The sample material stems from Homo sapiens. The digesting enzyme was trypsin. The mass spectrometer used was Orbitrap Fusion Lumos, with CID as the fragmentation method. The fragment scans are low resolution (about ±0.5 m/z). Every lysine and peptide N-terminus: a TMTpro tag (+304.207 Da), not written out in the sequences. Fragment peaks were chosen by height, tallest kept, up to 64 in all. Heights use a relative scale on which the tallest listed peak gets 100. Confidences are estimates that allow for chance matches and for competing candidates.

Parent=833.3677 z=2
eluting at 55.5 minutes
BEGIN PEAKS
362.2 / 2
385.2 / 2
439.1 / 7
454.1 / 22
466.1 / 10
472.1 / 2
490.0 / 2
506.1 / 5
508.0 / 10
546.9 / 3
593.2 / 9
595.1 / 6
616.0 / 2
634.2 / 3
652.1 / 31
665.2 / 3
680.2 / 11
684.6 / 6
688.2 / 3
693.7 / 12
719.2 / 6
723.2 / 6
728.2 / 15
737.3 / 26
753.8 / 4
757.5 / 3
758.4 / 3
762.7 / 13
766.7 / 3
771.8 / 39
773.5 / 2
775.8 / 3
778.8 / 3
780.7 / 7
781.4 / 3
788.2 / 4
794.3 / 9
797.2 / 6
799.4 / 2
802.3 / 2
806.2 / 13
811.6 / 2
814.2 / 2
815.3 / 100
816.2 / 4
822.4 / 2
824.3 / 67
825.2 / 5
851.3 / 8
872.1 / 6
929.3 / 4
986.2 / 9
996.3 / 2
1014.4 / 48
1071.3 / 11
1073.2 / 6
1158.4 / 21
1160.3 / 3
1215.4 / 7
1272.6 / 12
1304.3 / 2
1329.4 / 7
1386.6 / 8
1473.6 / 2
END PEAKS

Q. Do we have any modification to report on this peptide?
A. No reportable modification.

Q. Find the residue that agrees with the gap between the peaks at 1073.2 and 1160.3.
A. That is a gap of 87.1, so it matches serine (S) (residue mass 87.0).

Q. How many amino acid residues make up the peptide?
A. A total of 18 residues.

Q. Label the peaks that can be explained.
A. 508.0 -> y7 | 595.1 -> y8 | 652.1 -> y9 | 815.3 -> y10 | 872.1 -> y11 | 929.3 -> y12 | 986.2 -> y13 | 1073.2 -> y14 | 1160.3 -> y15 | 362.2 -> b1 | 506.1 -> b3 | 593.2 -> b4 | 680.2 -> b5 | 737.3 -> b6 | 794.3 -> b7 | 851.3 -> b8 | 1014.4 -> b9 | 1071.3 -> b10 | 1158.4 -> b11 | 1215.4 -> b12 | 1272.6 -> b13 | 1329.4 -> b14 | 1386.6 -> b15 | 1473.6 -> b16 | 490.0 -> y7-H2O | 634.2 -> y9-H2O | 797.2 -> y10-H2O | 719.2 -> b6-H2O | 996.3 -> b9-H2O | 824.3 -> precursor-H2O(2+) | 816.2 -> y10+i

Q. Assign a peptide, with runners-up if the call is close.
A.
1. GGSSSGGGYGSGGGGSSS (very strong, 99%)

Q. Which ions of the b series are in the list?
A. b1, b3, b4, b5, b6, b7, b8, b9, b10, b11, b12, b13, b14, b15 and b16.

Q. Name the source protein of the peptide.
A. Keratin, type II cytoskeletal 2 epidermal (KRT2, P35908), residues 604 to 621.

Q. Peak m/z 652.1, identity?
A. The peak at m/z 652.1 comes from y9, that is, the last 9 residues (GSGGGGSSS), charge 1+.

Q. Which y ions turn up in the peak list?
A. y7, y8, y9, y10, y11, y12, y13, y14 and y15.